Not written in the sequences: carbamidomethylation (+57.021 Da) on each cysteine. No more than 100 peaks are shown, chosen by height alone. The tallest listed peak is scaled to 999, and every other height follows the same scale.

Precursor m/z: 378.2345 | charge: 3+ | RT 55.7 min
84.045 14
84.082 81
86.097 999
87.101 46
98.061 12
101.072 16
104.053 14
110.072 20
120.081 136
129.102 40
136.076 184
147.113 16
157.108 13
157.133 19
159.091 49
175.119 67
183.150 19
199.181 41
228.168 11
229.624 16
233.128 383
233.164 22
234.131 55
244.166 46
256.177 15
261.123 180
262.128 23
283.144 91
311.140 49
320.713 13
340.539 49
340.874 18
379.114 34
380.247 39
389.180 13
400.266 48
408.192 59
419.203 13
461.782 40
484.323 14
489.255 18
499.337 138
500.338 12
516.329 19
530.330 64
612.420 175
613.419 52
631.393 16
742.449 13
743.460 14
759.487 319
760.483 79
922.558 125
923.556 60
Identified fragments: y1 +K (147.113); y2 +P (244.166); y3 +R (400.266); y4 +V (499.337); y5 +L (612.420); y6 +F (759.487); y6²⁺ (380.247); y7 +Y (922.558); y7²⁺ (461.782); y8³⁺ +P (340.539); y1-H2O (129.102); a2 (183.150); internal-PY-CO (233.128); internal-VR (256.177); internal-PY (261.123); internal-YF-CO (283.144); internal-YF (311.140); internal-PYF (408.192); internal-FLVR (516.329); Imm-K-NH3 (84.082); Imm-L/I (86.097); Imm-F (120.081); Imm-Y (136.076); Imm-L/I iso1 (87.101); internal-PY-CO iso1 (234.131); internal-PY iso1 (262.128); y8³⁺ iso1 (340.874); y4 iso1 (500.338); y5 iso1 (613.419); y7 iso1 (923.556)
Candidate: IPYFLVRPK
Match confidence: 99%
Modified residues: none
Theoretical neutral mass: 1131.6805 Da
Mass error: +1.1 ppm
Bond coverage: 8 of 8
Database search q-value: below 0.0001
Species: Myxococcus xanthus
Observed mass: 1131.682 Da

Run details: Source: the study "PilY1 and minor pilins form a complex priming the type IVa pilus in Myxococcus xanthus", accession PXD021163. Origin (species): Myxococcus xanthus DK 1622. The sample: strain: DK1622 derivative. Protease for the digest: trypsin. Which instrument? Q Exactive.